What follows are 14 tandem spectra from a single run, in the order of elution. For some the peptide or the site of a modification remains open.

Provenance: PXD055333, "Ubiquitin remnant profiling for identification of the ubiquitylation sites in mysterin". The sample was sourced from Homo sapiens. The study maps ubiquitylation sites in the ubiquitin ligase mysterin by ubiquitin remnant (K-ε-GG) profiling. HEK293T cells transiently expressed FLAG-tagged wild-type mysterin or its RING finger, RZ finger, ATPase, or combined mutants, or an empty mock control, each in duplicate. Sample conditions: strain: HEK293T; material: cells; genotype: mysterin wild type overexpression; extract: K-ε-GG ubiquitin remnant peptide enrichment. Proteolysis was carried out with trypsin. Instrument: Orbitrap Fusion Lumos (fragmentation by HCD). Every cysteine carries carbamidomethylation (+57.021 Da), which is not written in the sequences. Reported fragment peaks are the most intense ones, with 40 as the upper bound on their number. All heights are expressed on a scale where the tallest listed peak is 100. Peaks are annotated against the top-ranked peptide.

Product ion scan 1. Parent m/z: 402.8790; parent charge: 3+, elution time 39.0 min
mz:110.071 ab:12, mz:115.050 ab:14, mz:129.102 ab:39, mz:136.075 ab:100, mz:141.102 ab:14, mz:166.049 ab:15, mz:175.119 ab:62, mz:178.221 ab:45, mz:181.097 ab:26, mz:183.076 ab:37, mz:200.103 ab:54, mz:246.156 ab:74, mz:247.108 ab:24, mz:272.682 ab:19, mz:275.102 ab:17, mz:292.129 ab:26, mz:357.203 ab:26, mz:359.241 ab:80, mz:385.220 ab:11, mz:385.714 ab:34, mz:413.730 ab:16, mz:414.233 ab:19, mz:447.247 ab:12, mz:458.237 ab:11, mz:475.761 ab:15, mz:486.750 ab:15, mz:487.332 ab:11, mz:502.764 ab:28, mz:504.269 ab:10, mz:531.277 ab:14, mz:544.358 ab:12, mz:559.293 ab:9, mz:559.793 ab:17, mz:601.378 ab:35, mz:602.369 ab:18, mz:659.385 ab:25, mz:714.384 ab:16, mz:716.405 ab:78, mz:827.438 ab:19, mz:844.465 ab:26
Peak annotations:
175.119,y1
246.156,y2
359.241,y3
601.378,y4
716.405,y5
844.465,y6
504.269,y7 2+
200.103,b2
827.438,y6-NH3
413.730,y6-H2O 2+
559.293,y8-H2O 2+
183.076,b2-NH3
292.129,int. QY
136.075,Imm-Y
Best hit: AQYQDK[GG]LAR (0.99)
Elemental formula: C51H83N17O17
Precursor mass error: -0.1 ppm
Measured neutral mass: 1205.615 Da

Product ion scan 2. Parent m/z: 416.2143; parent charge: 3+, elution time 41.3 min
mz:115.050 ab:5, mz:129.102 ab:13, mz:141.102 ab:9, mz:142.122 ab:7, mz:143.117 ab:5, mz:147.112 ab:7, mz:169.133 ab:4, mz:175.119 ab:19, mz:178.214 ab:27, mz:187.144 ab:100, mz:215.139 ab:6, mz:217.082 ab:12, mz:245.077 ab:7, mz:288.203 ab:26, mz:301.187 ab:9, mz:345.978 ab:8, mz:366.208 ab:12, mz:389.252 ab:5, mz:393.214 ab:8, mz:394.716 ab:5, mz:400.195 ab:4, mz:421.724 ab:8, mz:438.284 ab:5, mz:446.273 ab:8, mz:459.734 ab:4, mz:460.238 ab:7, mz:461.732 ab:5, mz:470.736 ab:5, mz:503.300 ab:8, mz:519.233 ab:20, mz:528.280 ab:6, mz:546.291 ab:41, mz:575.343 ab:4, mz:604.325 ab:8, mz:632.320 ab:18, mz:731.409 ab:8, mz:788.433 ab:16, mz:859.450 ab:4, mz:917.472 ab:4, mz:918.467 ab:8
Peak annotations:
175.119,y1
288.203,y2
546.291,y4
788.433,y5
394.716,y5 2+
917.472,y6
215.139,b2
528.280,y4-H2O
187.144,a2
217.082,int. DE-CO
245.077,int. DE
Best hit: TIDEK[GG]EELR (0.99)
Elemental formula: C51H87N15O21
Precursor mass error: +0.8 ppm
Measured neutral mass: 1245.621 Da

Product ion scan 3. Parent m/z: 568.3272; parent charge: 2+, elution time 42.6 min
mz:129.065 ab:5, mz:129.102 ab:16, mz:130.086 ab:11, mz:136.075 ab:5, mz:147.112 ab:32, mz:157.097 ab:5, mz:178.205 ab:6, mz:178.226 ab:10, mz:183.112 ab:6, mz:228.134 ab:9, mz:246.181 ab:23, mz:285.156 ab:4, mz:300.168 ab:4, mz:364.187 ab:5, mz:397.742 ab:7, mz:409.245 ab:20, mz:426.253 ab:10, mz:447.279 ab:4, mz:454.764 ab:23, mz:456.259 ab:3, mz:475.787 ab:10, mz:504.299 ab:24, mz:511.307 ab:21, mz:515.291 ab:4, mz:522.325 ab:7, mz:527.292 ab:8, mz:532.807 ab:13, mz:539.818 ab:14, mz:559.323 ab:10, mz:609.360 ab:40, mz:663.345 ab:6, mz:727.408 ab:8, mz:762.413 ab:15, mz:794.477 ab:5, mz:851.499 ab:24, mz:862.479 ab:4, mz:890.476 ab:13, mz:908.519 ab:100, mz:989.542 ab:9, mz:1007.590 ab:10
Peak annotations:
147.112,y1
246.181,y2
409.245,y3
522.325,y4
609.360,y5
851.499,y6
426.253,y6 2+
908.519,y7
454.764,y7 2+
1007.590,y8
504.299,y8 2+
532.807,y9 2+
129.065,b2
228.134,b3
285.156,b4
527.292,b5
727.408,b7
890.476,b8
989.542,b9
129.102,y1-H2O
130.086,y1-NH3
862.479,a8
559.323,precursor-H2O 2+
157.097,int. GV
300.168,int. GK[GG]
364.187,int. SLY
456.259,int. GVGK[GG]
136.075,Imm-Y
Best hit: AGVGK[GG]SLYVK (0.99)
Elemental formula: C51H86N14O15
Precursor mass error: +0.1 ppm
Measured neutral mass: 1134.640 Da

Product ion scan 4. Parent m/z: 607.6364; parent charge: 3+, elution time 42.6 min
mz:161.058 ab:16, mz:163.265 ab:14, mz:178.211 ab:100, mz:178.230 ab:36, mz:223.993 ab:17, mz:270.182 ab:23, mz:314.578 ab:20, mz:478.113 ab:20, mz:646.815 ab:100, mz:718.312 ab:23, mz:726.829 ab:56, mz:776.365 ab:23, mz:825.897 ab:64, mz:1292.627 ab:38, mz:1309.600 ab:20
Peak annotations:
1292.627,y9
646.815,y9 2+
726.829,y10 2+
776.365,y11 2+
825.897,y12 2+
270.182,b3
718.312,y10-NH3 2+
Best hit: AVVVCPK[GG]DEDYKQR (0.70); AVVVCPKDEDYK[GG]QR (0.20)
The fragments leave the site open.
Measured neutral mass: 1819.887 Da

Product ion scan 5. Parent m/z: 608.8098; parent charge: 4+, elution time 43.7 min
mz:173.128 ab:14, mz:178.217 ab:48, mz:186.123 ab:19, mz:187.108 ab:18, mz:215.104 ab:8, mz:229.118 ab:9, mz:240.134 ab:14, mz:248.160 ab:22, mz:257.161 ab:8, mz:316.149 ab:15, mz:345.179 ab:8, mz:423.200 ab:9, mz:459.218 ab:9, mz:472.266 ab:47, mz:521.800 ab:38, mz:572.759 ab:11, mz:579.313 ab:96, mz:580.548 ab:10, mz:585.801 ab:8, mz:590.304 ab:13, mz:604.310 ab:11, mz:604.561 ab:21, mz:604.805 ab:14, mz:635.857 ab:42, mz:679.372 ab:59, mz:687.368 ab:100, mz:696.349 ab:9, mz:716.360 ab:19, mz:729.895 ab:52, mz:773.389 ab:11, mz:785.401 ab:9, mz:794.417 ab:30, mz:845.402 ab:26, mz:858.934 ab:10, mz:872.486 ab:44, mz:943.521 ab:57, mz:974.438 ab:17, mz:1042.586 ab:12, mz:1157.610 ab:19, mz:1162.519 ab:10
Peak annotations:
248.160,y2
687.368,y6
872.486,y8
943.521,y9
472.266,y9 2+
1042.586,y10
521.800,y10 2+
1157.610,y11
579.313,y11 2+
635.857,y12 2+
679.372,y13 2+
729.895,y14 2+
794.417,y15 2+
858.934,y16 2+
345.179,b3
716.360,b5
845.402,b6
423.200,b6 2+
974.438,b7
1162.519,b9
240.134,b2-H2O
572.759,b9-H2O 2+
604.310,precursor-H2O 4+
186.123,int. GK
187.108,int. DV-CO
215.104,int. DV
229.118,int. ID
257.161,int. AGK
316.149,int. SID
459.218,int. ESK[GG]
604.561,precursor-H2O 4+ 13C
Best hit: KESK[GG]EEETSIDVAGKPNEVTK (0.90); K[GG]ESKEEETSIDVAGKPNEVTK (0.10)
The fragments leave the site open.
Elemental formula: C101H170N28O41
Precursor mass error: +0.9 ppm
Measured neutral mass: 2431.210 Da

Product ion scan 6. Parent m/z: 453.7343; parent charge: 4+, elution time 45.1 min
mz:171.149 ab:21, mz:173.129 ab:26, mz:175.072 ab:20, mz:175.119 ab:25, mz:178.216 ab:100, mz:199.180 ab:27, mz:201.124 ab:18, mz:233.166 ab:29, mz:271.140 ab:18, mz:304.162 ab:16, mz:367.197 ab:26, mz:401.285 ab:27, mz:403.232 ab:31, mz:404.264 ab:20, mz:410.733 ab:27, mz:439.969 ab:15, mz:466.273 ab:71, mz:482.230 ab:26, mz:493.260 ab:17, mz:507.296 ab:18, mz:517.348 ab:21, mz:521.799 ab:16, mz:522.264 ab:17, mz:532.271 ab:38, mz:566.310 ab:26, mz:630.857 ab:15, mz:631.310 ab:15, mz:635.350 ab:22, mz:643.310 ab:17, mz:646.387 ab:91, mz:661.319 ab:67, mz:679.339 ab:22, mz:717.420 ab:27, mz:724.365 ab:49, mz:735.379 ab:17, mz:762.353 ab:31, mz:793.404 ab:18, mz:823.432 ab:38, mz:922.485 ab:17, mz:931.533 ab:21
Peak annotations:
367.197,y3
482.230,y4
724.365,y5
823.432,y6
922.485,y7
Best hit: KVVGCSCVVVK[GG]DYGK (0.90)
Elemental formula: C77H130N22O24S2
Precursor mass error: +0.6 ppm
Measured neutral mass: 1810.908 Da

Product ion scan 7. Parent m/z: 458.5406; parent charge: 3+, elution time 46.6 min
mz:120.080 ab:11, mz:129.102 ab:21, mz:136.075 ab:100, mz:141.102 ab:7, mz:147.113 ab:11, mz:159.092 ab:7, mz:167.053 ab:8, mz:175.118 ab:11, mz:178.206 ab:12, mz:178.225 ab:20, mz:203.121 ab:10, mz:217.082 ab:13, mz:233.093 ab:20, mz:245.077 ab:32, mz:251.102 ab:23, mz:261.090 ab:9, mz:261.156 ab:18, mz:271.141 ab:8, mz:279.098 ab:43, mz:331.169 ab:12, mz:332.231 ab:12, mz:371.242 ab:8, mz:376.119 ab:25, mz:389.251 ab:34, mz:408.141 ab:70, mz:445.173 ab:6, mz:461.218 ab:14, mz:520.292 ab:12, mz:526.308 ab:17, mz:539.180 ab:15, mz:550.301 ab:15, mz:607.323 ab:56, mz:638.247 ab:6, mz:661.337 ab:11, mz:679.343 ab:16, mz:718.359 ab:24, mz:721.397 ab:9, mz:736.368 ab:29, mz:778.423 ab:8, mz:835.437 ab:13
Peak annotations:
147.113,y1
389.251,y2
520.292,y3
607.323,y4
736.368,y5
835.437,y6
279.098,b2
408.141,b3
539.180,b4
638.247,b5
129.102,y1-H2O
371.242,y2-H2O
718.359,y5-H2O
261.090,b2-H2O
251.102,a2
217.082,int. ES
245.077,int. DE
376.119,int. DEM
461.218,int. SMK[GG]
136.075,Imm-Y
Best hit: YDEMVESMK[GG]K (0.95)
Elemental formula: C57H92N14O21S2
Precursor mass error: -0.2 ppm
Measured neutral mass: 1372.600 Da

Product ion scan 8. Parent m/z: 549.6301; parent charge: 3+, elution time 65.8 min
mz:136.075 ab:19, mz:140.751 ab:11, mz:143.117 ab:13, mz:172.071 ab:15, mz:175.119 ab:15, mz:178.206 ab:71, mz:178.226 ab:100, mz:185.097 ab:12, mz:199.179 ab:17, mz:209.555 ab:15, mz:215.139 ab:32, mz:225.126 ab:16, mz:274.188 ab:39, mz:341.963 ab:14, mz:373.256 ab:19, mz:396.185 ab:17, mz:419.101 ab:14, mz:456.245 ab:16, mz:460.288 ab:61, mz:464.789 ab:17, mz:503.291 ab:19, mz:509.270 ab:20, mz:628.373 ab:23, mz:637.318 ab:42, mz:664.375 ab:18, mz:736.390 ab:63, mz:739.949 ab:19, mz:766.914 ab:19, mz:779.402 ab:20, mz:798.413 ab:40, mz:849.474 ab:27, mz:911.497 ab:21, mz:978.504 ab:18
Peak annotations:
637.318,y5
736.390,y6
849.474,y7
798.413,b6
911.497,b7
456.245,int. NELV
Best hit: KK[GG]SPNELVDDLFK (0.45); K[GG]KSPNELVDDLFK (0.45)
The fragments leave the site open.
Measured neutral mass: 1645.868 Da

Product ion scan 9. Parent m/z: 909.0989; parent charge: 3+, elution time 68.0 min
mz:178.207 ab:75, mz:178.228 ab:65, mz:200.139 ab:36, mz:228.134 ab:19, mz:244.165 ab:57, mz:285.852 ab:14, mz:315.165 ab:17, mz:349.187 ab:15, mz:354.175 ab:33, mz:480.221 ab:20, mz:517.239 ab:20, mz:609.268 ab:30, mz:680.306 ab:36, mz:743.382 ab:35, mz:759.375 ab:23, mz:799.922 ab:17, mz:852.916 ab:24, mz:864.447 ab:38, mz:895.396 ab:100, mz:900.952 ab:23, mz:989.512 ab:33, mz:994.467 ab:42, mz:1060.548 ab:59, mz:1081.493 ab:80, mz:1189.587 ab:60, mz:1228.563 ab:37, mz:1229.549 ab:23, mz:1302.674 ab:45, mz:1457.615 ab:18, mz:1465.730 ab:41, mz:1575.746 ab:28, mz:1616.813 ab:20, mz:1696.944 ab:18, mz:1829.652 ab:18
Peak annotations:
349.187,y3
480.221,y4
609.268,y5
680.306,y6
895.396,y8
994.467,y9
1081.493,y10
1228.563,y11
1457.615,y13
228.134,b2
200.139,a2
315.165,int. VSQ
Best hit: QVASLK[GG]AANAAENDFSVSQAEMSSR (0.90)
Elemental formula: C111H181N35O43S
Precursor mass error: -0.9 ppm
Measured neutral mass: 2724.275 Da

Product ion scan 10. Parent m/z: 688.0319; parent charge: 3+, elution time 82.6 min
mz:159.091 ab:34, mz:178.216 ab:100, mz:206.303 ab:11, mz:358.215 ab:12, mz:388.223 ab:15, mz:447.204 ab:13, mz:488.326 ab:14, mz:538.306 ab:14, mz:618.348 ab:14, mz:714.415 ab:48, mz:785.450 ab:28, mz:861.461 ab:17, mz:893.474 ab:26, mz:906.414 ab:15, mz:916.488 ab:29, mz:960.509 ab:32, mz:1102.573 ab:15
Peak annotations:
488.326,y4
714.415,y6
785.450,y7
916.488,y8
1102.573,y9
960.509,b8
358.215,y3-NH3
447.204,int. PYW
159.091,Imm-W
Best hit: K[GG]SLVGTPYWMAPELISR (0.90)
Elemental formula: C94H148N24O26S
Precursor mass error: +1.0 ppm
Measured neutral mass: 2061.074 Da

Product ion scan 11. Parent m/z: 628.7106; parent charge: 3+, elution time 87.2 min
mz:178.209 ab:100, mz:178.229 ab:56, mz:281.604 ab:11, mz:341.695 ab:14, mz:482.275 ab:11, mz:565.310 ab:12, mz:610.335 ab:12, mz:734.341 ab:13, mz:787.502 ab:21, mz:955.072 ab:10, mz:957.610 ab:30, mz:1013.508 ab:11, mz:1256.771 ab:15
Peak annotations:
787.502,y6
957.610,y8
1256.771,y11
Best hit: GAPTTSLISVAVTK[GG]IIAK (0.55); GAPTTSLISVAVTKIIAK[GG] (0.05)
The fragments leave the site open.
Measured neutral mass: 1883.110 Da

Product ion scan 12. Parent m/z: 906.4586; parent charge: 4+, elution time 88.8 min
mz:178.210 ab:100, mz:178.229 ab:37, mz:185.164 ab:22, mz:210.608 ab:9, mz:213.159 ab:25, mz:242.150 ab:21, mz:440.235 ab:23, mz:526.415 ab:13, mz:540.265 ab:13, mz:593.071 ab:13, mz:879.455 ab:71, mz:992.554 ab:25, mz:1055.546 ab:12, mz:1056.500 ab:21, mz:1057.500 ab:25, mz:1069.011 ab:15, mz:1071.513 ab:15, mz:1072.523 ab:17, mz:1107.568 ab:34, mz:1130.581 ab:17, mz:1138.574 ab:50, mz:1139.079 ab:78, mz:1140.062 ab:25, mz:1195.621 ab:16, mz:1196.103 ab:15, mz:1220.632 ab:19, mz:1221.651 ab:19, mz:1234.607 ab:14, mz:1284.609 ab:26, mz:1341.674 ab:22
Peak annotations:
540.265,y4
879.455,y6
440.235,y6 2+
992.554,y7
1107.568,y8
1220.632,y9
1138.574,y18 2+
213.159,b2
1071.513,b11
1234.607,b12
185.164,a2
1072.523,b11 13C
1139.079,y18 2+ 13C
Best hit: LVIQSTGGGEEYLPVSHTCFNLLDLPK[GG]YTEK (0.90)
Elemental formula: C162H252N40O52S
Precursor mass error: +0.8 ppm
Measured neutral mass: 3621.805 Da

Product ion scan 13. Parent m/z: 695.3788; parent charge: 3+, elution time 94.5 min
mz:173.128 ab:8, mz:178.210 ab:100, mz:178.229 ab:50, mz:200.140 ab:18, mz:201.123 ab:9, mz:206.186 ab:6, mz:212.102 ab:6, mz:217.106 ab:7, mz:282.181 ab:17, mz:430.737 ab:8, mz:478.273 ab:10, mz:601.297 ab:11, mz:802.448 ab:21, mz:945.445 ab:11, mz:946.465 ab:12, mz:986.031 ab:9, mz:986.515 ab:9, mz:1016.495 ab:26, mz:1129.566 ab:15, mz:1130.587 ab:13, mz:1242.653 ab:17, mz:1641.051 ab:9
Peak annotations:
601.297,y4
945.445,y7
1016.495,y8
1129.566,y9
1242.653,y10
986.031,y17 2+
201.123,b2
282.181,b3-H2O
173.128,a2
Best hit: ISVAAASK[GG]LLANMVYQYK (0.90)
Elemental formula: C94H154N24O27S
Precursor mass error: +0.5 ppm
Measured neutral mass: 2083.115 Da

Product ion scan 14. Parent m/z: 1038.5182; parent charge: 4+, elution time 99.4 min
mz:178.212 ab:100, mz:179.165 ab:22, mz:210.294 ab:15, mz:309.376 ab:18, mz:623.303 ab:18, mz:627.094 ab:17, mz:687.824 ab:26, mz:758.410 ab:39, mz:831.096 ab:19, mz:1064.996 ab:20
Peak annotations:
758.410,y7
623.303,b13 2+
687.824,b14 2+
Best hit: ALEAAHGPGQANQEIAAMIDTEFAK[GG]QTSLDAVAQAVVDR (0.60)
Measured neutral mass: 4150.044 Da